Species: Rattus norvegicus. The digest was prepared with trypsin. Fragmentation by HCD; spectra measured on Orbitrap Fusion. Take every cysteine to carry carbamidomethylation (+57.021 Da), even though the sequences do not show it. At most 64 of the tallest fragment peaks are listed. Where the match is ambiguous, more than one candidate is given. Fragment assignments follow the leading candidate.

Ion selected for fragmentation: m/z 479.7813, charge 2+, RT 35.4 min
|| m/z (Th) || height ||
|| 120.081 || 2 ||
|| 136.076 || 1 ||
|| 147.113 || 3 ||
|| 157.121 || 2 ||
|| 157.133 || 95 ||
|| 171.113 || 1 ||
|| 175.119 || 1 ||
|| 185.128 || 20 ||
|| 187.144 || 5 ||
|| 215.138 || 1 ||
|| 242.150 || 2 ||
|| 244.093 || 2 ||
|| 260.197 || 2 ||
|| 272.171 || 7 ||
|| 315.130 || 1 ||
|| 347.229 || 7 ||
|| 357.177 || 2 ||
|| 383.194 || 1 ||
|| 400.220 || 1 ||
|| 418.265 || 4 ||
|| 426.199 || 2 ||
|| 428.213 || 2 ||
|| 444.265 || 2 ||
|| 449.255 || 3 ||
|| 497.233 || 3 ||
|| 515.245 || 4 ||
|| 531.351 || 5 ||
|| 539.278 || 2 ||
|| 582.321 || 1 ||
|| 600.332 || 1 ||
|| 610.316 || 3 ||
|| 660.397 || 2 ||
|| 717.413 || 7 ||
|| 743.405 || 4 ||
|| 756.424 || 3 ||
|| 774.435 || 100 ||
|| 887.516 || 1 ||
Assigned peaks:
y1 147.113
a2 157.133
int(IG) 171.113
b2 185.128
b3 242.150
int(GGE) 244.093
y2 260.197
y3 347.229
int(IGGE) 357.177
a5 400.220
y4 418.265
b5 428.213
y9++ 444.265
y5 531.351
y6 660.397
y7 717.413
y8-H2O 756.424
y8 774.435
y9 887.516
Sequence: AIGGELASIK
Certainty: 99%
Matched intensity: 85%
Cleavages seen: 9 of 9
Protein match: Macrophage mannose receptor 1 (Mrc1, D3ZD31)
Position in protein: 689-698
Species: Rattus norvegicus
Residues whose order the peaks leave open: none